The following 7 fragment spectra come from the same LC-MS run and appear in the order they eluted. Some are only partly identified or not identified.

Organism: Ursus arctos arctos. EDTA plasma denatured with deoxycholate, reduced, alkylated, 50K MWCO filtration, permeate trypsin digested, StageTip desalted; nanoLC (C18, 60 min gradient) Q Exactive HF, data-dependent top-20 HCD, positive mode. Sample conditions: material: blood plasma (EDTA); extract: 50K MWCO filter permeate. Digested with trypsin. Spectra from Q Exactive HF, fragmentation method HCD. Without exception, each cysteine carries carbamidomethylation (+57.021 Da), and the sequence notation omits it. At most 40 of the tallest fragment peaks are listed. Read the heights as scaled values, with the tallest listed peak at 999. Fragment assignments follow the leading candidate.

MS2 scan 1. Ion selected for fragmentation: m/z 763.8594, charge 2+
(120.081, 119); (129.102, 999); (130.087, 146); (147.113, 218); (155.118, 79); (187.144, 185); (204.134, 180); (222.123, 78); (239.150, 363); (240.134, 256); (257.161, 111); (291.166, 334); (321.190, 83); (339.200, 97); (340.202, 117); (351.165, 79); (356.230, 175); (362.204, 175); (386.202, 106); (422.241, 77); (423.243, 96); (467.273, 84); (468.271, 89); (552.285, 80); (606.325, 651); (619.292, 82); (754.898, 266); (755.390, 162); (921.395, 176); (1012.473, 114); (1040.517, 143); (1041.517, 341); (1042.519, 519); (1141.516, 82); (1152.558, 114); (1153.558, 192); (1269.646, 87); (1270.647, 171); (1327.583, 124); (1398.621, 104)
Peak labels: y1 +K at 147.113 | y2 +G at 204.134 | y3 +S at 291.166 | y4 +A at 362.204 | y6 +PF at 606.325 | y9 +SW(+3.99)E at 1012.473 | y10 +E at 1141.516 | y12 +AD at 1327.583 | y13 +A at 1398.621 | b4 at 386.202 | b8 at 921.395 | y1-H2O at 129.102 | y1-NH3 at 130.087 | Imm-F at 120.081
Peptide: KAADESW(+3.99)EPFASGK
ID confidence: probable, 85%
Could also be: none in contention
Matched intensity: 46%

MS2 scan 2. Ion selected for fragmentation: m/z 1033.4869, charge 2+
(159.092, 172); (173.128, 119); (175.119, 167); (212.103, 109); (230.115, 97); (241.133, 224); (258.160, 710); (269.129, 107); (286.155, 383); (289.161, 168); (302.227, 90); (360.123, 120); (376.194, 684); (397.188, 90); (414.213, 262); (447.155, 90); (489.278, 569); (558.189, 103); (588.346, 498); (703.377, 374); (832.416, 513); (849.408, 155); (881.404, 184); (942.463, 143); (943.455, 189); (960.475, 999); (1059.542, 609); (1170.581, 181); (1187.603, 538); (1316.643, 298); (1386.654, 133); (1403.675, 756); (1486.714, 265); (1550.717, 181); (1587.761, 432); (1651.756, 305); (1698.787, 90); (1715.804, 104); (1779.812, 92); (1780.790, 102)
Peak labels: y1 +R at 175.119 | y2 +N at 289.161 | y3 +S at 376.194 | y4 +L at 489.278 | y5 +V at 588.346 | y6 +D at 703.377 | y7 +E at 832.416 | y8 +Q at 960.475 | y9 +V at 1059.542 | y10 +Q at 1187.603 | y11 +E at 1316.643 | y12 +S at 1403.675 | y13 +M(+15.99) at 1550.717 | y14 +T at 1651.756 | y15 +Q at 1779.812 | b2 +WV at 286.155 | b3 +Q at 414.213 | y8-H2O at 942.463 | y8-NH3 at 943.455 | y10-NH3 at 1170.581 | y12-NH3 at 1386.654 | y13-CH4SO at 1486.714 | y14-CH4SO at 1587.761 | y15-H2O++ at 881.404 | b3-NH3 at 397.188 | a2 at 258.160 | int. QT-H2O at 212.103 | int. QT at 230.115 | Imm-W at 159.092
Peptide: WVQTM(+15.99)SEQVQEDVLSNR picked at isotope +1
ID confidence: secure, 99%
Could also be: none in contention
Matched intensity: 89%

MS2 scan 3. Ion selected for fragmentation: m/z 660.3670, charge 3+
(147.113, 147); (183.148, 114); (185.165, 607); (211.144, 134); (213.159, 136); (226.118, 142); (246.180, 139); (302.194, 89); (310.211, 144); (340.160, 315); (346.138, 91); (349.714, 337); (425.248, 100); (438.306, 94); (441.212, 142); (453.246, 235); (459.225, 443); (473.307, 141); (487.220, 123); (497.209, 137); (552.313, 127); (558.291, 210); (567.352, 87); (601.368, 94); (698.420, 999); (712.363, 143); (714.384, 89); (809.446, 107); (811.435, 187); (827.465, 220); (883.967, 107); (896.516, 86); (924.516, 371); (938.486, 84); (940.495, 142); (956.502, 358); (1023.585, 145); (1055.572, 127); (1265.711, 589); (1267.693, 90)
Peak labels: y1 +K at 147.113 | y2 +V at 246.180 | y4 +NL at 473.307 | y5 +Q at 601.368 | y6 +P at 698.420 | y6++ at 349.714 | y7 +E at 827.465 | y8 +E at 956.502 | y9 +V at 1055.572 | y11 +PL at 1265.711 | y15++ at 883.967 | y16++ +L at 940.495 | b2 +VL at 213.159 | b6 at 714.384 | b7 +P at 811.435 | b8 +L at 924.516 | b9 +V at 1023.585 | y7-H2O at 809.446 | y8-H2O at 938.486 | a2 at 185.165 | int. PL-CO at 183.148 | int. PL at 211.144 | int. PQ at 226.118 | int. PLV at 310.211 | int. PQN at 340.160 | int. KPLV at 438.306 | int. PQNL at 453.246 | int. LD(-18.01)EF at 487.220 | int. PQNLV at 552.313
Peptide: VLD(-18.01)EFKPLVEEPQNLVK
ID confidence: favoured, 70%
Could also be: VLDE(-18.01)FKPLVEEPQNLVK, outside chance, 15%
The site of the modification is ambiguous.

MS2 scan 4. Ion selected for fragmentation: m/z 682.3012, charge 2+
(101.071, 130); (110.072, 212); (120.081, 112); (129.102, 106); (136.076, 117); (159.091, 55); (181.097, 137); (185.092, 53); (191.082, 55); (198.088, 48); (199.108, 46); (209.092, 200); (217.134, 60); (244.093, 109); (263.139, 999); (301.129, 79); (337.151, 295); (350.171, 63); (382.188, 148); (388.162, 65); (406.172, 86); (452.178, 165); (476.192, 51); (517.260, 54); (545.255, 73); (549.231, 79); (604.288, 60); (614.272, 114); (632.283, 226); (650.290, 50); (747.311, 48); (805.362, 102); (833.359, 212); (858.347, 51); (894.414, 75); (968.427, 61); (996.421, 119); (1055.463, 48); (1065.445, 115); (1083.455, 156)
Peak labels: y2 +PF at 263.139 | y3 +S at 350.171 | y5 +HY at 650.290 | y7 +PF at 894.414 | y5-H2O at 632.283 | b2-H2O at 209.092 | b3-H2O at 337.151 | b4-H2O at 452.178 | b5-H2O at 549.231 | b7-H2O at 833.359 | b8-H2O at 996.421 | b9-H2O at 1083.455 | a2 at 199.108 | int. SP at 185.092 | int. QD at 244.093 | int. HY at 301.129 | int. PFH at 382.188 | int. HYS at 388.162 | int. PFHY at 545.255 | Imm-Q at 101.071 | Imm-H at 110.072 | Imm-F at 120.081 | Imm-Y at 136.076
Peptide: EPQDPFHYSPF
ID confidence: probable, 90%
Could also be: none in contention
Matched intensity: 75%

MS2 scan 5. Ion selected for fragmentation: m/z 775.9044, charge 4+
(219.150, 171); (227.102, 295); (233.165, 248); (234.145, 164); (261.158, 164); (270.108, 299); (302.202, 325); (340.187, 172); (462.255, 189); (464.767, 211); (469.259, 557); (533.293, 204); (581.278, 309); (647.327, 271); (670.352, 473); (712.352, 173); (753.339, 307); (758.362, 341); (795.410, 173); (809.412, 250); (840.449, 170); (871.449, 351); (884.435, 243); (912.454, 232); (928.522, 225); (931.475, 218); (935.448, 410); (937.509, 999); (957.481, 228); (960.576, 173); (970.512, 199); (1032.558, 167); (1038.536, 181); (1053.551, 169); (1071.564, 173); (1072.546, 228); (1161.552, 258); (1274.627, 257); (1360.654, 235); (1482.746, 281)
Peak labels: y4 at 462.255 | y5 +A at 533.293 | y6 +H at 670.352 | y8 +AV at 840.449 | y9 +P at 937.509 | y9++ at 469.259 | y14 at 1482.746 | b2 +FL at 261.158 | b6 at 758.362 | b7 +L at 871.449 | b8 +V at 970.512 | b9 +T at 1071.564 | b17++ at 957.481 | b9-H2O at 1053.551 | b19-H2O++ at 1072.546 | b23-H2O++ at 1274.627 | a2 at 233.165
Peptide: FLSHCLLVTLASHHPAEFTPAVHASLDK picked at isotope +2
ID confidence: probable, 90%
Could also be: none in contention
Matched intensity: 49%

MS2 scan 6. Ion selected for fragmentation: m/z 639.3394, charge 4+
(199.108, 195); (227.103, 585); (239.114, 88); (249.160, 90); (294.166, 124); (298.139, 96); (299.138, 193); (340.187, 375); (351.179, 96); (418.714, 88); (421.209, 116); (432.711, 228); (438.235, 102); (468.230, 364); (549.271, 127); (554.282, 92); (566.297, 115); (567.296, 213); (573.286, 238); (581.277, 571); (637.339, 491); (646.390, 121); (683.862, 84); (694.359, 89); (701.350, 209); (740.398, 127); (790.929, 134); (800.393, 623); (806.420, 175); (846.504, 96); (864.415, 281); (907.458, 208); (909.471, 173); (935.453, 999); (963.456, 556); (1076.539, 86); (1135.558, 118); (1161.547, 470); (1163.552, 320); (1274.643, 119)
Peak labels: y20++ at 1163.552
Peptide: ILQQGTEFDTLAETVLADRFER picked at isotope +2
ID confidence: uncertain, 45%
Could also be: none in contention

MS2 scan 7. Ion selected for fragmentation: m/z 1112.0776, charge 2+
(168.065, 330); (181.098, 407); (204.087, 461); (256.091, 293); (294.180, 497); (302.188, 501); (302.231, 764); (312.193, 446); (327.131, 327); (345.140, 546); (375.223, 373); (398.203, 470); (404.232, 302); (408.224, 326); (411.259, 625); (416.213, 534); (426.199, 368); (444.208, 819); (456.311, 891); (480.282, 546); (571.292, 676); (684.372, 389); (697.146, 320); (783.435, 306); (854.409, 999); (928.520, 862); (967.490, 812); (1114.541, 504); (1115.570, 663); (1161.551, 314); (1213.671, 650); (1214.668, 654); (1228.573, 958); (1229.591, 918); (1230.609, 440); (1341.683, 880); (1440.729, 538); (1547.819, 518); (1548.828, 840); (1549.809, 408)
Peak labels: y3 +AWK at 404.232 | y9 at 928.520 | y13 at 1440.729 | b3 +(+26.02)-ATL at 312.193 | b4 +V at 411.259 | b5 +C at 571.292 | b6 +L at 684.372 | b7 +V at 783.435 | b2-H2O at 181.098 | b3-H2O at 294.180 | b9-H2O at 967.490 | b10-H2O at 1114.541
Peptide: (+26.02)-ATLVCLVSDFYPGAVTVAWK
ID confidence: uncertain, 40%
Could also be: none in contention